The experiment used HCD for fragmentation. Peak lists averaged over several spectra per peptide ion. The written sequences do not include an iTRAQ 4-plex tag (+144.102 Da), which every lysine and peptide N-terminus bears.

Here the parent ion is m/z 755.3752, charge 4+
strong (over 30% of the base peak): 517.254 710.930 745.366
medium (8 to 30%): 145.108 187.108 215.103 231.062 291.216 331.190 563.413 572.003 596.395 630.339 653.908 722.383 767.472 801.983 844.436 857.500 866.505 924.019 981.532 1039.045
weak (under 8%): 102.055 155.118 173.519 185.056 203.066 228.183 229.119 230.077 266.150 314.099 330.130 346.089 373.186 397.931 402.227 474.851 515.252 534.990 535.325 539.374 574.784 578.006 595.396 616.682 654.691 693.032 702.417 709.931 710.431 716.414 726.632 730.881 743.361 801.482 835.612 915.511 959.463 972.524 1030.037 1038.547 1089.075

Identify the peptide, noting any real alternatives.
WADIDVDDDES[Phospho]INDNEIKKK
Certainty: firm, 99%

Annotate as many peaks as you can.
102.055 = immonium E | 145.108 = cleaved tag | 187.108 = int(DV-CO) | 203.066 = int(DD-CO) | 215.103 = int(DV) | 229.119 = int(DI) | 230.077 = int(ND) | 231.062 = int(DD) | 291.216 = y1 | 330.130 = int(DVD) | 331.190 = b1 | 346.089 = int(DDD) | 397.931 = y6(3+) | 402.227 = b2 | 474.851 = y4(2+) | 517.254 = b3 | 539.374 = y5(2+) | 563.413 = y2 | 596.395 = y6(2+) | 630.339 = b4 | 653.908 = y7(2+) | 702.417 = y8-NH3(2+) | 710.930 = y8(2+) | 730.881 = precursor-H3PO4(4+) | 745.366 = b5 | 767.472 = y9(2+) | 801.983 = y10-H3PO4(2+) | 835.612 = y3 | 844.436 = b6 | 866.505 = y11-H3PO4(2+) | 924.019 = y12-H3PO4(2+) | 959.463 = b7 | 981.532 = y13-H3PO4(2+) | 1039.045 = y14-H3PO4(2+)

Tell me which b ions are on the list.
b1, b2, b3, b4, b5, b6 and b7.

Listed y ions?
y1, y2, y3, y4, y5, y6, y7, y8 and y9.

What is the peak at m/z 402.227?
Ion b2 is the peak at m/z 402.227: the first 2 residues (WA), charge 1+.